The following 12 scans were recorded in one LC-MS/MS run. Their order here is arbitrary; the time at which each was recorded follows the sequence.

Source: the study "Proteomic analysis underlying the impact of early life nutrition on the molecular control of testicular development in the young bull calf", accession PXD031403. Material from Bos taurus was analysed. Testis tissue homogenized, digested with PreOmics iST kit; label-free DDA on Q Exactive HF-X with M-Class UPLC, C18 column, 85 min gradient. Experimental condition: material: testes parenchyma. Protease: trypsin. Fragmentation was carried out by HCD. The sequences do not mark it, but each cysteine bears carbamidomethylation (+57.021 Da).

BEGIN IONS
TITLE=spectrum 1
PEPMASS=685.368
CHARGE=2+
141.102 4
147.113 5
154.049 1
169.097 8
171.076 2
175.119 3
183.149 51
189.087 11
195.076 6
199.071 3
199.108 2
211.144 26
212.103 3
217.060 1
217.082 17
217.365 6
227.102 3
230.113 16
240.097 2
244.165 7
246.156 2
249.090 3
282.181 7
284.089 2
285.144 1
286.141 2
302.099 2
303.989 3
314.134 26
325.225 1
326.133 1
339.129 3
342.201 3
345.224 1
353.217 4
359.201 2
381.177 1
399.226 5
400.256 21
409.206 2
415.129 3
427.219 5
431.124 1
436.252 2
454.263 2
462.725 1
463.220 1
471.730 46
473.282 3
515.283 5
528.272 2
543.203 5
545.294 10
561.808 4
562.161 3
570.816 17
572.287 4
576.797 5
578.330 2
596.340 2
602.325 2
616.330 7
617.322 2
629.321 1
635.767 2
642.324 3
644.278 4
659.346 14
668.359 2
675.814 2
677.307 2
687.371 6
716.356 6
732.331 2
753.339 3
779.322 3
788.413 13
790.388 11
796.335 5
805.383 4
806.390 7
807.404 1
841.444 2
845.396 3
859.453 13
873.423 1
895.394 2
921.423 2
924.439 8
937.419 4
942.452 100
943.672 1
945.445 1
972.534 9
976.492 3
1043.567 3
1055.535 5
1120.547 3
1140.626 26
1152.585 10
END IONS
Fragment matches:
147.11,y(1)
545.29,y(5)
616.33,y(6)
687.37,y(7)
788.41,y(8)
859.45,y(9)
972.53,y(10)
1043.57,y(11)
1140.63,y(12)
570.82,y(12)^2
230.11,b(2)
841.44,y(9)-H2O
561.81,y(12)-H2O^2
212.10,b(2)-H2O
381.18,b(4)-NH3
282.18,internal PAL
353.22,internal PALA
454.26,internal PALAT
Possible peptides:
- TQPALATAAPATEK 0.99
Likely co-fragmented peptide: SEPIPESNDGPVK [z=2] - b(2) 217.08, b(3) 314.13, y(4) 400.26, b(4) 427.22, y(5) 515.28, y(6) 629.32, y(7) 716.36, y(8) 845.40, y(9) 942.45, y(10) 1055.54, y(11) 1152.59
RT (min): 33.7

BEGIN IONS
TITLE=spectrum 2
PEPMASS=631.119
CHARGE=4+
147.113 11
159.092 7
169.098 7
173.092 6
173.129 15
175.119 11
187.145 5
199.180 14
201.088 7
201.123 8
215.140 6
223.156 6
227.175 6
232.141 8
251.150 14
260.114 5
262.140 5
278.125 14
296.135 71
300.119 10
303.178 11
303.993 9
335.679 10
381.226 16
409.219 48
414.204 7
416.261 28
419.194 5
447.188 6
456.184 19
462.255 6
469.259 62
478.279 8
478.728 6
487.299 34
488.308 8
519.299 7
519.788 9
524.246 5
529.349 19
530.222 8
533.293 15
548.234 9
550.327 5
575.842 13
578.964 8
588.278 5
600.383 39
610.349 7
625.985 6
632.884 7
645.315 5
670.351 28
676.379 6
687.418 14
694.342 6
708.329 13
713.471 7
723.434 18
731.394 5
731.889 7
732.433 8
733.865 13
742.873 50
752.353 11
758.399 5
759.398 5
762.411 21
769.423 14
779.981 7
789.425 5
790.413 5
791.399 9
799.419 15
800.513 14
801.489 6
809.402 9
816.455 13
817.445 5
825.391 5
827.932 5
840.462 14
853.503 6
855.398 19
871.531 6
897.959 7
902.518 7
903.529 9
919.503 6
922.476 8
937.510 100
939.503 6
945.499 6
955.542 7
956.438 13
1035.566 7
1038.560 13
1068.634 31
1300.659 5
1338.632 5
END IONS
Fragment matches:
175.12,y(1)
303.18,y(2)
416.26,y(3)
487.30,y(4)
600.38,y(5)
687.42,y(6)
816.46,y(7)
945.50,y(8)
227.18,b(2)
575.84,b(10)^2
853.50,b(15)^2
723.43,b(13)-H2O^2
779.98,b(14)-H2O^2
199.18,a(2)
Possible peptides:
- LLPLHHLPTQLLSIEESLALQR 0.99
RT (min): 98.8

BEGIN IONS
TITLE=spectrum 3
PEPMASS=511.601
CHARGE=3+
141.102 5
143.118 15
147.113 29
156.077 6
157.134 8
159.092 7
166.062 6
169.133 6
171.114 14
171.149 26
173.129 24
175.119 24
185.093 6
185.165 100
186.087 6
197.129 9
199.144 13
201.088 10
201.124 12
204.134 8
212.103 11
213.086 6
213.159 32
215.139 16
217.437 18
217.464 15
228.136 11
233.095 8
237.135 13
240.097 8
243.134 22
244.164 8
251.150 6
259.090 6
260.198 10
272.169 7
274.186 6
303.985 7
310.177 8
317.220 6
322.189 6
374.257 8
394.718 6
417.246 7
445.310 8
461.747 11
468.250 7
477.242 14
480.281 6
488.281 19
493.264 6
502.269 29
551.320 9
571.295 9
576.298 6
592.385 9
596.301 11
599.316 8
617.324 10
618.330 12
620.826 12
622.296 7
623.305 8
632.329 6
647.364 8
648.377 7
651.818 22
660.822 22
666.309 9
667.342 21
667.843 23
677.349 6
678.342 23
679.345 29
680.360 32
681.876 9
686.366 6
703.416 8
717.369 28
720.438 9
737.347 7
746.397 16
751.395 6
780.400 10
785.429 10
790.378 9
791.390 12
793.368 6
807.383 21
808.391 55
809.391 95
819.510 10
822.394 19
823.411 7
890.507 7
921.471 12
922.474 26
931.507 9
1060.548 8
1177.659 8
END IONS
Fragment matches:
147.11,y(1)
260.20,y(2)
746.40,y(6)
931.51,y(8)
1060.55,y(9)
596.30,y(10)^2
660.82,y(11)^2
717.37,y(12)^2
213.16,b(2)
651.82,y(11)-H2O^2
185.17,a(2)
Possible peptides:
- VLEMEGKDEELIK 0.99
Likely co-fragmented peptide: VGGHAAEYGAEALER [z=3] - y(1) 175.12, y(3) 417.25, y(4) 488.28, y(5) 617.32, b(7) 622.30
RT (min): 53.5

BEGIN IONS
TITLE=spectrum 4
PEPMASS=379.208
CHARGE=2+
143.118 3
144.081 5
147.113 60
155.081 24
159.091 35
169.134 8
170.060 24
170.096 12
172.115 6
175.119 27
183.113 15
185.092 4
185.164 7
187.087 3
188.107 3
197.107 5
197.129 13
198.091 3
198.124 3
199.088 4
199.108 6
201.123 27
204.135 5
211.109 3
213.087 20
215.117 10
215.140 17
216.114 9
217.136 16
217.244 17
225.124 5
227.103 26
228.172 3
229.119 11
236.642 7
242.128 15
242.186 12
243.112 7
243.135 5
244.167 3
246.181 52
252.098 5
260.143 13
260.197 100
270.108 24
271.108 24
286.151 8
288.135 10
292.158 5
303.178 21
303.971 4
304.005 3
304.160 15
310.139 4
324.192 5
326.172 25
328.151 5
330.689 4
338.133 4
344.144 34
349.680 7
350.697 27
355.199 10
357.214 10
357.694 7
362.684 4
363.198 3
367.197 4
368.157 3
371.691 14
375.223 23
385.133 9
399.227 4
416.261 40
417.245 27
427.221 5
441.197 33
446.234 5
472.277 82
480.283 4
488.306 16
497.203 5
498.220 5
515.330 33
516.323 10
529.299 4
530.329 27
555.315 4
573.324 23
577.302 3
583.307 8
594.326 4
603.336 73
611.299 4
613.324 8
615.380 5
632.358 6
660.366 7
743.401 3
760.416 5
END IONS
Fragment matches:
147.11,y(1)
260.20,y(2)
375.22,y(3)
488.31,y(4)
603.34,y(5)
350.70,y(6)^2
155.08,b(2)
270.11,b(3)
498.22,b(5)
611.30,b(6)
242.19,y(2)-H2O
357.21,y(3)-H2O
252.10,b(3)-H2O
583.31,a(6)
326.17,internal PDI
344.14,internal DID
441.20,internal PDID
Possible peptides:
- GPDIDIK 0.99
RT (min): 34.4

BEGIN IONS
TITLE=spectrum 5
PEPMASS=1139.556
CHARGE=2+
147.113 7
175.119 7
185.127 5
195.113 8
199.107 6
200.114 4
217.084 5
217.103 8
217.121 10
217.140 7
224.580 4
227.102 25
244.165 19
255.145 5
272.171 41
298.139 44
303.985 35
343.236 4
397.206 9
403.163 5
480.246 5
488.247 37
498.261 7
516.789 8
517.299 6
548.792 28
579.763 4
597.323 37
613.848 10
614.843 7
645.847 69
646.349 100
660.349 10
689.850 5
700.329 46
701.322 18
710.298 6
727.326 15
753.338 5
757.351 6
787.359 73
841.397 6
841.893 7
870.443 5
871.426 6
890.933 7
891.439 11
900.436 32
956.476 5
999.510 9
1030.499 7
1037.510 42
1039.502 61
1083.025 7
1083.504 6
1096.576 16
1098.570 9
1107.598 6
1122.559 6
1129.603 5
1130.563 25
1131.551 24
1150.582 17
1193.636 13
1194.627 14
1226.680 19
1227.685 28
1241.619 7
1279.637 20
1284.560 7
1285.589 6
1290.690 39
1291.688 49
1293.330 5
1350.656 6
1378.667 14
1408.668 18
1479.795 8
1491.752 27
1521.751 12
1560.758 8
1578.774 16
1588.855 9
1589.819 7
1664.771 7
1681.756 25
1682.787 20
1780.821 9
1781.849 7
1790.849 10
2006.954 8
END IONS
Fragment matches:
175.12,y(1)
272.17,y(2)
488.25,y(4)
700.33,y(6)
787.36,y(7)
900.44,y(8)
1037.51,y(9)
1150.58,y(10)
1279.64,y(11)
1408.67,y(12)
1521.75,y(13)
1681.76,y(14)
841.40,y(14)^2
1780.82,y(15)
890.93,y(15)^2
1039.50,y(18)^2
1083.03,y(19)^2
498.26,b(5)
597.32,b(6)
757.35,b(7)
870.44,b(8)
1241.62,b(11)
1378.67,b(12)
689.85,b(12)^2
1491.75,b(13)
1578.77,b(14)
1790.85,b(16)
2006.95,b(18)
255.15,y(2)-NH3
1664.77,y(14)-NH3
1030.50,y(18)-H2O^2
480.25,b(5)-H2O
1560.76,b(14)-H2O
1130.56,parent-H2O^2
199.11,internal EP-CO
217.08,internal SE
227.10,internal EP
298.14,internal PAE
397.21,internal PAEV
403.16,internal CLE
841.89,y(14)^2 M+1
891.44,y(15)^2 M+1
Possible peptides:
- LSPAEVCLEELHLSPDSEPR 0.99
Likely co-fragmented peptide: SAENPEVTAQQEVDTDLPEAPPPPLEPAVM(ox)AR [z=3] - y(6) 660.35, b(7) 727.33, y(10) 1096.58, y(11) 1193.64, y(12) 1290.69
RT (min): 82.5

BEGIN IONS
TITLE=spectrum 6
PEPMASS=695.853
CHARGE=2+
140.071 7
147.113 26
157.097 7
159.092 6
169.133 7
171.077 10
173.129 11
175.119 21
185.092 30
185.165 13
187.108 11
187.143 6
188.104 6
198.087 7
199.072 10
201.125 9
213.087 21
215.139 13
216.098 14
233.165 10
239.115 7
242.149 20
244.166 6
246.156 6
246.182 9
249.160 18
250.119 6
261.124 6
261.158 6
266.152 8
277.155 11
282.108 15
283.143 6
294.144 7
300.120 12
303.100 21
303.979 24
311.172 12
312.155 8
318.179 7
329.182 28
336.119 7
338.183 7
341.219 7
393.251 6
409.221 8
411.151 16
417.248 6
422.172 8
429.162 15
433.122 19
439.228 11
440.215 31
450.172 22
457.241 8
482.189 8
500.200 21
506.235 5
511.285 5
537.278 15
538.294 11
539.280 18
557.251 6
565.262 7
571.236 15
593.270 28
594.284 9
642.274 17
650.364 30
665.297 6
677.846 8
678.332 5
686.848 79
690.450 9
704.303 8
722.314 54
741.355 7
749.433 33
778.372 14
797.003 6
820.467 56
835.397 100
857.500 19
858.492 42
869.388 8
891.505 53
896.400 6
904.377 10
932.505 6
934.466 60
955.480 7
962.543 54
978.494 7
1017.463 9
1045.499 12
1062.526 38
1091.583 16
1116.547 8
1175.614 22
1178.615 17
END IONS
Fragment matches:
175.12,y(1)
246.16,y(2)
409.22,y(3)
537.28,y(4)
650.36,y(5)
749.43,y(6)
820.47,y(7)
891.51,y(8)
962.54,y(9)
1091.58,y(10)
1178.62,y(11)
213.09,b(2)
300.12,b(3)
429.16,b(4)
500.20,b(5)
571.24,b(6)
642.27,b(7)
282.11,b(3)-H2O
411.15,b(4)-H2O
482.19,b(5)-H2O
185.09,a(2)
686.85,parent-H2O^2
242.15,internal AAV
341.22,internal VLQ
Possible peptides:
- DPSEAAAVLQYAR 0.99
RT (min): 67.8

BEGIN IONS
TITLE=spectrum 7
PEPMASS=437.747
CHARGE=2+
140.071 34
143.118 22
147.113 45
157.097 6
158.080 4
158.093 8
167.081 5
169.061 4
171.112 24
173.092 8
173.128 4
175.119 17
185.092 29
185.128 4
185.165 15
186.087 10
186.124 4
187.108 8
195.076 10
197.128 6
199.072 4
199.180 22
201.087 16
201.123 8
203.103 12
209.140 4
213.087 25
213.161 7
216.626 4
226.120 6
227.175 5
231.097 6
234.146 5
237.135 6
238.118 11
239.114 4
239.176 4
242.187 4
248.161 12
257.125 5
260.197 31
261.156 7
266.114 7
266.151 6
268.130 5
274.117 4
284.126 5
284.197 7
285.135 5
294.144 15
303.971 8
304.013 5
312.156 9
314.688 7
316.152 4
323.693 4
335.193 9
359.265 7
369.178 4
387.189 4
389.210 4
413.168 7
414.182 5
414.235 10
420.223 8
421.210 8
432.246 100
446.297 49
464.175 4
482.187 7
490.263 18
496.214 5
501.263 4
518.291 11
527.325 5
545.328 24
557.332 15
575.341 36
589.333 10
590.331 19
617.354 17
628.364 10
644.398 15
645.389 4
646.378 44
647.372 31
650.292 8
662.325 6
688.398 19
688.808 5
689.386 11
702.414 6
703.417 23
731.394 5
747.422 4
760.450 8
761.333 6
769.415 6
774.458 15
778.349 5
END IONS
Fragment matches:
147.11,y(1)
248.16,y(2)
335.19,y(3)
432.25,y(4)
216.63,y(4)^2
545.33,y(5)
644.40,y(6)
231.10,b(2)
414.24,y(4)-H2O
527.33,y(5)-H2O
213.09,b(2)-H2O
312.16,b(3)-H2O
203.10,a(2)
Possible peptides:
- ETVLPSTK 0.99
Likely co-fragmented peptide: VALVTGANK [z=2] - b(2) 171.11, y(2) 261.16, b(3) 284.20, y(5) 490.26, y(6) 589.33, y(7) 702.41
RT (min): 28.6

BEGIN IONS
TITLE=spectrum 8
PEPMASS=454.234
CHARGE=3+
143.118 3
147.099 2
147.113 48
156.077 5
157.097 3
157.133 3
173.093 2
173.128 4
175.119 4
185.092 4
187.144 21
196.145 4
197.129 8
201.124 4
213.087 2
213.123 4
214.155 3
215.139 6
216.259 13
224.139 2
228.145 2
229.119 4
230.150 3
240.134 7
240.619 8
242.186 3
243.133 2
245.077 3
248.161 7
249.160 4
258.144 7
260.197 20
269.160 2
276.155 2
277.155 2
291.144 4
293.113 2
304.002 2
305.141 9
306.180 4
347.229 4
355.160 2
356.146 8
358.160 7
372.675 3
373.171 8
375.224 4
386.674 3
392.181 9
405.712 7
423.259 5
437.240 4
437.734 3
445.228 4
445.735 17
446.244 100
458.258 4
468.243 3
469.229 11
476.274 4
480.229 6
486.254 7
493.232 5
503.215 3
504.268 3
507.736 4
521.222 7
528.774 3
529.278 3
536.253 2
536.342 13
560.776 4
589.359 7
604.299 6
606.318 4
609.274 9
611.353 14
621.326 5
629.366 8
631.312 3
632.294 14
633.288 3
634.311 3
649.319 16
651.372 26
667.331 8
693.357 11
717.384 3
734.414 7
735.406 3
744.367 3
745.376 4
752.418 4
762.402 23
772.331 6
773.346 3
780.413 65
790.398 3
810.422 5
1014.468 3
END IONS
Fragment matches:
147.11,y(1)
248.16,y(2)
347.23,y(3)
476.27,y(4)
589.36,y(5)
752.42,y(6)
228.15,b(2)
480.23,b(4)
240.62,b(4)^2
609.27,b(5)
305.14,b(5)^2
772.33,b(6)
386.67,b(6)^2
1014.47,b(8)
507.74,b(8)^2
230.15,y(2)-H2O
458.26,y(4)-H2O
734.41,y(6)-H2O
Possible peptides:
- ARHDEYLEVTK 0.99
RT (min): 28.9

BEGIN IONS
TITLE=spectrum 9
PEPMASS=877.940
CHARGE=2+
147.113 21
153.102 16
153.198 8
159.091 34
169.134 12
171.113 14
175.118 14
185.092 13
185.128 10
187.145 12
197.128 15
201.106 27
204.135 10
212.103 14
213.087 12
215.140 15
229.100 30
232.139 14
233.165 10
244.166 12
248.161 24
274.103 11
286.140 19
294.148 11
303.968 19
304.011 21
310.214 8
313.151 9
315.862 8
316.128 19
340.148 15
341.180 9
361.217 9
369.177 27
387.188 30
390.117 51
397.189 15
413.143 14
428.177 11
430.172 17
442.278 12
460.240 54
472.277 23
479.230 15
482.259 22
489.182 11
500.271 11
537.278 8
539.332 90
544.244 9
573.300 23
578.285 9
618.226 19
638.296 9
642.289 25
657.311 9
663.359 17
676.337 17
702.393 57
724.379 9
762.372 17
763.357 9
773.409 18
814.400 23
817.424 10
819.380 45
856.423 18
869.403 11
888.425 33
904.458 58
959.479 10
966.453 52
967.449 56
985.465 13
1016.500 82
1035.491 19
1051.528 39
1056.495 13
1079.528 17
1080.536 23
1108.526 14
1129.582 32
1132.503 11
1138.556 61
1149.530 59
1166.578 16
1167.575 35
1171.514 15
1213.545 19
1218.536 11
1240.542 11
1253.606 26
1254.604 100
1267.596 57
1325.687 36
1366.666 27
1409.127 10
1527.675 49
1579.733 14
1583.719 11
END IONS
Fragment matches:
175.12,y(1)
361.22,y(3)
573.30,y(5)
773.41,y(7)
888.43,y(8)
959.48,y(9)
1016.50,y(10)
1129.58,y(11)
1325.69,y(13)
663.36,y(13)^2
316.13,b(2)
430.17,b(3)
413.14,b(3)-NH3
159.09,immonium W
Possible peptides:
- WENPVLGADSLPDSVR 0.99
RT (min): 82.3

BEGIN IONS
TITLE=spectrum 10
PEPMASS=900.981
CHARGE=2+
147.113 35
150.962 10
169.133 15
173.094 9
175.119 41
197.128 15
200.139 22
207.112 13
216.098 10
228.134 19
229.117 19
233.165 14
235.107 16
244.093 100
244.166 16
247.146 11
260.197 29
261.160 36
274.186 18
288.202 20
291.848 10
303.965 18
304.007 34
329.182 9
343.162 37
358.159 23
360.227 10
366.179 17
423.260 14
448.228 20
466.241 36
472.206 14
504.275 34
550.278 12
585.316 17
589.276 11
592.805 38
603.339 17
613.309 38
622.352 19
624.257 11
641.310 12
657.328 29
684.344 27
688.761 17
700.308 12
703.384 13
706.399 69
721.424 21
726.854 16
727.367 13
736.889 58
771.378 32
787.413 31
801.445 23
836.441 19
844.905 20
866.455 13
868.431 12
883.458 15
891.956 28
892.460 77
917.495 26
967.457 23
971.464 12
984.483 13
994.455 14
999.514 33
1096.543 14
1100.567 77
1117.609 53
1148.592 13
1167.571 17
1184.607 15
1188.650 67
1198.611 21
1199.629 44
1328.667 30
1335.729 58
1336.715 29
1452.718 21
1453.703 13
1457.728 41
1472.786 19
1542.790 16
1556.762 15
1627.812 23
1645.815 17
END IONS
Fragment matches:
147.11,y(1)
260.20,y(2)
603.34,y(5)
917.50,y(8)
1117.61,y(10)
1188.65,y(11)
1472.79,y(13)
736.89,y(13)^2
787.41,y(14)^2
228.13,b(2)
329.18,b(3)
466.24,b(4)
613.31,b(5)
684.34,b(6)
771.38,b(7)
550.28,b(10)^2
1198.61,b(11)
448.23,b(4)-H2O
866.46,b(8)-H2O
200.14,a(2)
585.32,a(5)
892.46,parent-NH3^2
216.10,internal SQ
358.16,internal DEL
Possible peptides:
- NLTHFASLSQVVDELK 0.99
RT (min): 94.3

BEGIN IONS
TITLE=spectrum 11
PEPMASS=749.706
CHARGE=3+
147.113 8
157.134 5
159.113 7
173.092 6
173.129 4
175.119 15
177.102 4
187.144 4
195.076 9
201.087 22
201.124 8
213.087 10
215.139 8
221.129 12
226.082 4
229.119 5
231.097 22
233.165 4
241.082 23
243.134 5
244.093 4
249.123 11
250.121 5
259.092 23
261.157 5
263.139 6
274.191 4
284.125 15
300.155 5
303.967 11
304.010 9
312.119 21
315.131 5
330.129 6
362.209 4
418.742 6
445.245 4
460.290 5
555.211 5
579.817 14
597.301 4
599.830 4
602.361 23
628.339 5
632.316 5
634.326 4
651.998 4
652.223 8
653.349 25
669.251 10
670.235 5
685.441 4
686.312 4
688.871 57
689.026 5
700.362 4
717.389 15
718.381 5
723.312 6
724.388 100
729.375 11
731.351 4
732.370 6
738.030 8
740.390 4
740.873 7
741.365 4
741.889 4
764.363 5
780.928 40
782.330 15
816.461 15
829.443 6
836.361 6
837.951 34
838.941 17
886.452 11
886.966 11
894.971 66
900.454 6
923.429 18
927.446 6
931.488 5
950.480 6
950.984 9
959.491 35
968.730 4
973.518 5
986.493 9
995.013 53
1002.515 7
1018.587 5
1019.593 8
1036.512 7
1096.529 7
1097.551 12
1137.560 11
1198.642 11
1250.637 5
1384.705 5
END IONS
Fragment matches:
175.12,y(1)
460.29,y(4)
602.36,y(6)
717.39,y(7)
816.46,y(8)
931.49,y(9)
1002.52,y(10)
579.82,y(11)^2
653.35,y(12)^2
688.87,y(13)^2
724.39,y(14)^2
780.93,y(15)^2
837.95,y(16)^2
894.97,y(17)^2
959.49,y(18)^2
995.01,y(19)^2
259.09,b(2)
330.13,b(3)
700.36,y(7)-NH3
829.44,y(16)-NH3^2
886.45,y(17)-NH3^2
950.48,y(18)-H2O^2
950.98,y(18)-NH3^2
986.49,y(19)-NH3^2
241.08,b(2)-H2O
312.12,b(3)-H2O
555.21,b(5)-H2O
669.25,b(6)-H2O
670.24,b(6)-NH3
782.33,b(7)-H2O
231.10,a(2)
173.09,internal AT
187.14,internal TL-CO
201.09,internal EA
215.14,internal TL
226.08,internal EN-H2O
244.09,internal EN
315.13,internal AEN
Possible peptides:
- EEAENNLAAFRADVDAATLAR 0.99
RT (min): 79.2

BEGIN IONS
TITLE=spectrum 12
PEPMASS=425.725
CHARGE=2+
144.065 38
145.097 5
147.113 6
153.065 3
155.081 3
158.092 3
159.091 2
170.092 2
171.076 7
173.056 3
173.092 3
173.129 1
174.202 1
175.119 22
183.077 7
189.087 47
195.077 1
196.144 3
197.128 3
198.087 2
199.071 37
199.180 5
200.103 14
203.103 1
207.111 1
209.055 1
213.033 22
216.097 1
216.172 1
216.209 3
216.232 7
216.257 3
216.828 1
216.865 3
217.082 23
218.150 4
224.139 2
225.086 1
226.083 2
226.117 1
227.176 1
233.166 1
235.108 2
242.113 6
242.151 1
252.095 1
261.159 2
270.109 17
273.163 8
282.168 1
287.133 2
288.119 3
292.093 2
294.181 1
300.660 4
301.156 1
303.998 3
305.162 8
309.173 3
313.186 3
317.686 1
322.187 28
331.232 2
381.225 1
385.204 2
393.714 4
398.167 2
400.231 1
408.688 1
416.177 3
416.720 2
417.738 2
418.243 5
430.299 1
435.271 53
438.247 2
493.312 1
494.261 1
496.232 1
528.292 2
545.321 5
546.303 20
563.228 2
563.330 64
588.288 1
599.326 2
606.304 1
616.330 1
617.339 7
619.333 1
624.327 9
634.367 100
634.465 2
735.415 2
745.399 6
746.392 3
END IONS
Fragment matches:
175.12,y(1)
322.19,y(2)
435.27,y(3)
563.33,y(4)
282.17,y(4)^2
634.37,y(5)
317.69,y(5)^2
735.42,y(6)
217.08,b(2)
288.12,b(3)
416.18,b(4)
158.09,y(1)-NH3
305.16,y(2)-NH3
418.24,y(3)-NH3
545.32,y(4)-H2O
546.30,y(4)-NH3
617.34,y(5)-NH3
309.17,y(5)-NH3^2
199.07,b(2)-H2O
270.11,b(3)-H2O
398.17,b(4)-H2O
189.09,a(2)
416.72,parent-H2O^2
145.10,internal TA-CO
155.08,internal TA-H2O
173.09,internal TA
200.10,internal AQ
233.17,internal IF-CO
242.15,internal QI
261.16,internal IF
313.19,internal AQI
Possible peptides:
- DTAQIFR 0.99
RT (min): 40.4